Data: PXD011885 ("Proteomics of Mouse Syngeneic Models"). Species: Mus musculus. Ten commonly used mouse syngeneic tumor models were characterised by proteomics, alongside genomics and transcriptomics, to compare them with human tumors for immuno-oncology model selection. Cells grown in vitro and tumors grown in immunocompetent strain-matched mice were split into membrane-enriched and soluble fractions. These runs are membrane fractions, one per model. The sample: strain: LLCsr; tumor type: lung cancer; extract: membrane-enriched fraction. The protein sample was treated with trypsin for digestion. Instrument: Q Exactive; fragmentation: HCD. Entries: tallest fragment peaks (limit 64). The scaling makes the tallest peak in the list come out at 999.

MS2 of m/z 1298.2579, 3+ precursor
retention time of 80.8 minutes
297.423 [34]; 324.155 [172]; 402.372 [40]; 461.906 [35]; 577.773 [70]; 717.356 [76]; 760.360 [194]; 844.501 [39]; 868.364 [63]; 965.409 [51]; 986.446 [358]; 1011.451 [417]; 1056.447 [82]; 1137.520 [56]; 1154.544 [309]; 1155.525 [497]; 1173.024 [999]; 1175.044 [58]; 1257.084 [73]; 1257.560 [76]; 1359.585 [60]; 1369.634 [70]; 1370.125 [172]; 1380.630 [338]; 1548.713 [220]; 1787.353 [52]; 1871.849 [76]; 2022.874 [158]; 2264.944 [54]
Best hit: VPAPESTASDEAPGAPAPPEPPESC[Carbamidomethyl]APEPAPEGPSQSER
Reliability: 60%
Measured neutral mass: 3891.752 Da
Fragment ions:
297.423 [34] <?>; 324.155 [172] <int PPE>; 402.372 [40] <?>; 461.906 [35] <?>; 577.773 [70] <y11++>; 717.356 [76] <?>; 760.360 [194] <y7>; 844.501 [39] <?>; 868.364 [63] <?>; 965.409 [51] <?>; 986.446 [358] <y9>; 1011.451 [417] <y19++>; 1056.447 [82] <?>; 1137.520 [56] <b12-H2O>; 1154.544 [309] <y11>; 1155.525 [497] <b12>; 1173.024 [999] <y22++>; 1175.044 [58] <?>; 1257.084 [73] <y24++>; 1257.560 [76] <?>; 1359.585 [60] <?>; 1369.634 [70] <y27++>; 1370.125 [172] <y27++ isotope>; 1380.630 [338] <b15>; 1548.713 [220] <b17>; 1787.353 [52] <?>; 1871.849 [76] <b20>; 2022.874 [158] <?>; 2264.944 [54] <?>